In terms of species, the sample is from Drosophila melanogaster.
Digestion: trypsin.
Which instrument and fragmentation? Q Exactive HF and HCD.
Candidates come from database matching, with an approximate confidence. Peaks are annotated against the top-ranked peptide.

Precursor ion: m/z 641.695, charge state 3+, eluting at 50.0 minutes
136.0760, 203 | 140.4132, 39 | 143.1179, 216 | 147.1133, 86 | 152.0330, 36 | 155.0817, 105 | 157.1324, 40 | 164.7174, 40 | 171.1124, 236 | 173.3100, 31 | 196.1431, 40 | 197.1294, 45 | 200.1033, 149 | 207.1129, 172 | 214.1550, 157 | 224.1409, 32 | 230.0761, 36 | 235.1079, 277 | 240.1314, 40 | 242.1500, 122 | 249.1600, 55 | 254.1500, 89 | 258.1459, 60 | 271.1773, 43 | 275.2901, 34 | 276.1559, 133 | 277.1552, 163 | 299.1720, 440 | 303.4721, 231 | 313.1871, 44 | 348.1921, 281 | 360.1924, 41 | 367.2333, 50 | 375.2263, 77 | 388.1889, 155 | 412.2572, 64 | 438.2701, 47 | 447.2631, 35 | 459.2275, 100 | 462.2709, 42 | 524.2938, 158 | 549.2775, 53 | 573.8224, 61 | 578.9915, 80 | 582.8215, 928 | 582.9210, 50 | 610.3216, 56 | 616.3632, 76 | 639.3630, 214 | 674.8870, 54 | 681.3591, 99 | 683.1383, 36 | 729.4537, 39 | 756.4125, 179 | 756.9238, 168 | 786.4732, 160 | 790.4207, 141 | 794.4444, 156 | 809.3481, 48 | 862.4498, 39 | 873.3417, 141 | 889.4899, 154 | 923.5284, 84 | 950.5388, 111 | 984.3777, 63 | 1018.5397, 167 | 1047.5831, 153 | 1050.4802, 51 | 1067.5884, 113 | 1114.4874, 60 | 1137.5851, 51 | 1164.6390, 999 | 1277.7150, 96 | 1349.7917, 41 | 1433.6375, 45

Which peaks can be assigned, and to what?
y1 at 147.1133, y2 at 276.1559, y3 at 375.2263, y5 at 616.3632, y6 at 729.4537, y7 at 786.4732, y8 at 923.5284, y8(2+) at 462.2709, y10 at 1067.5884, y11 at 1164.6390, y11(2+) at 582.8215, y12 at 1277.7150, y12(2+) at 639.3630, y13(2+) at 674.8870, y14(2+) at 756.4125, b2 at 171.1124, b3 at 299.1720, b4 at 412.2572, y2-18 at 258.1459, y11-18(2+) at 573.8224, a2 at 143.1179, a3 at 271.1773, PG internal at 155.0817, AQ internal at 200.1033, YA-28 internal at 207.1129, QI-28 internal at 214.1550, YA internal at 235.1079, QI internal at 242.1500, IY-28 internal at 249.1600, IY internal at 277.1552, AQI internal at 313.1871, IYA internal at 348.1921, PGSHGI internal at 549.2775, imm Y at 136.0760

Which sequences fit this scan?
1. VAQIYALPGSHGIQLVEK, probability 99%

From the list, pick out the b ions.
b2, b3 and b4.

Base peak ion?
The peak at m/z 1164.6390 is the ion y11, which here means the last 11 residues (PGSHGIQLVEK), charge 1+.